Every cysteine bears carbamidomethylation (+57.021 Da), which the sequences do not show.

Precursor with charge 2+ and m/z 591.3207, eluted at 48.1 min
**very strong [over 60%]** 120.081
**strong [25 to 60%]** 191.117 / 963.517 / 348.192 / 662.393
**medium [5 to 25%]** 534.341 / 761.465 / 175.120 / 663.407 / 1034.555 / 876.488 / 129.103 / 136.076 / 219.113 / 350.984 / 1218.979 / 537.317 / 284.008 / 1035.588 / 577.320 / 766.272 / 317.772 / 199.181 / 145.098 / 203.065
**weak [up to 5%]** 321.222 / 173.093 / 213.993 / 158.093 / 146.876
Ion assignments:
* 175.120 = y1
* 534.341 = y4
* 662.393 = y5
* 761.465 = y6
* 876.488 = y7
* 963.517 = y8
* 1034.555 = y9
* 219.113 = b2
* 158.093 = y1-NH3
* 191.117 = a2
* 203.065 = internal SD
* 120.081 = immonium F
Sequences that fit: {"FASDVQFVLR": "confident"}
Mods: none; Elemental formula: C55H84N14O15; Precursor error: +2.4 ppm; Share of listed intensity explained: 68%; Protein's organism: Homo sapiens; Neutral mass: 1180.627 Da

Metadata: The sample comes from Homo sapiens. The technique used to fragment the peptides was HCD.